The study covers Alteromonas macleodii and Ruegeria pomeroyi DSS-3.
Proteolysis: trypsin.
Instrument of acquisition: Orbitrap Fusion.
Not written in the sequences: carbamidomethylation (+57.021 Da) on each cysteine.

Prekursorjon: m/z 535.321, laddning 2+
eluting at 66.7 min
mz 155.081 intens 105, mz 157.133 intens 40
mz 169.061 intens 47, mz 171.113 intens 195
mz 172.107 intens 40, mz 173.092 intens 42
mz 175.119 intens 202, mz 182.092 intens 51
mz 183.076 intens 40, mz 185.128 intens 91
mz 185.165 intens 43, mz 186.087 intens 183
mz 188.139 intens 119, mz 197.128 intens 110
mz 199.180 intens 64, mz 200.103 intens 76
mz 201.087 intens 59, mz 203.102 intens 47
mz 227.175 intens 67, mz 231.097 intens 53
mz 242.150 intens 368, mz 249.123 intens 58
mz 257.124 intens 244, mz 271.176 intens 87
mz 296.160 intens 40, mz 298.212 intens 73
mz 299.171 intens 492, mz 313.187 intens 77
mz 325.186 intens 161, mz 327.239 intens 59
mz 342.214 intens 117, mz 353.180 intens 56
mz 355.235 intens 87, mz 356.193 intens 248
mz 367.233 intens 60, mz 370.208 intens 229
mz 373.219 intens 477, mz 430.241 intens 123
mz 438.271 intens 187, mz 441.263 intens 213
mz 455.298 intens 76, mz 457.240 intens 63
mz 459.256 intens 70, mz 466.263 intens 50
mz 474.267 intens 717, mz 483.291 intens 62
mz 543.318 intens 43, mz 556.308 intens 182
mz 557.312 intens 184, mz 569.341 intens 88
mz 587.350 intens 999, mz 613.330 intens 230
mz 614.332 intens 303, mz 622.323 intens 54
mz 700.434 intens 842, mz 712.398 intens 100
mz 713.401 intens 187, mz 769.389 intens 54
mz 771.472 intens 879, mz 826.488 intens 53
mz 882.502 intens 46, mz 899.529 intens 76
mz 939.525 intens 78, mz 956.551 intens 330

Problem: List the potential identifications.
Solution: LGQALLTPTR
Reliability: 99%

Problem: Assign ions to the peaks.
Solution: 157.133: internal AL-CO; 171.113: b2; 172.107: internal QA-CO; 175.119: y1; 185.128: internal AL; 186.087: internal GQ; 199.180: internal LL-CO; 200.103: internal QA; 227.175: internal LL; 257.124: internal GQA; 271.176: a3; 298.212: internal ALL; 299.171: b3; 313.187: internal QAL; 342.214: a4; 353.180: b4-NH3; 356.193: y3-NH3; 370.208: b4; 373.219: y3; 441.263: y8-H2O 2+; 455.298: a5; 457.240: y4-NH3; 466.263: b5-NH3; 474.267: y4; 483.291: b5; 569.341: y5-H2O; 587.350: y5; 700.434: y6; 771.472: y7; 882.502: y8-NH3; 899.529: y8; 939.525: y9-NH3; 956.551: y9
Another precursor seems to contribute: GALLVGPPGTGK, 2+, precursor 533.82. Ions: 242.150: b3; 355.235: b4; 459.256: y5; 556.308: y6; 613.330: y7; 712.398: y8